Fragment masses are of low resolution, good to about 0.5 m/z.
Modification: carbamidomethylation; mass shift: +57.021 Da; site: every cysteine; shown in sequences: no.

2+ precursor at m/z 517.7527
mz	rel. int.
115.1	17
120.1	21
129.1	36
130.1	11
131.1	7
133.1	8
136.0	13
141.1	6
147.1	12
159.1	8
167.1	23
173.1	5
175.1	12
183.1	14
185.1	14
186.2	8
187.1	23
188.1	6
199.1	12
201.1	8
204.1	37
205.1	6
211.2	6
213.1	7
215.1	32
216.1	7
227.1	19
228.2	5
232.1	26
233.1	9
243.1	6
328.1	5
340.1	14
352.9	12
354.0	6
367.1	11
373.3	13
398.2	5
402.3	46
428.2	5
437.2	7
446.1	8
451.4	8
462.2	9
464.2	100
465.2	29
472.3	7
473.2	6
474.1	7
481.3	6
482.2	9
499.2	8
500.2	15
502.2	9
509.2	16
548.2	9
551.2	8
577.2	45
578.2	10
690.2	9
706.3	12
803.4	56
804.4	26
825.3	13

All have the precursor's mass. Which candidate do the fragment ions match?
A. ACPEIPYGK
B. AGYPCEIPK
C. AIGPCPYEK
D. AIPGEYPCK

Candidate A: ACPEIPYGK. In terms of matched b and y ions, the counts are 12 for A, 3 for B, 4 for C and 3 for D.

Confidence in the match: confident, 99%
Fragment matches:
y4+: 464.2
y7+: 803.4
y7++: 402.3
y5+: 577.2
y2+ or a2+: 204.1
y1-H2O+: 129.1
y4+ isotope: 465.2
b2+: 232.1
y7+ isotope: 804.4
y2-NH3+: 187.1
imm(Y): 136.0
y6+: 706.3
y1+: 147.1
y3+: 367.1
y5+ isotope: 578.2
y8++: 482.2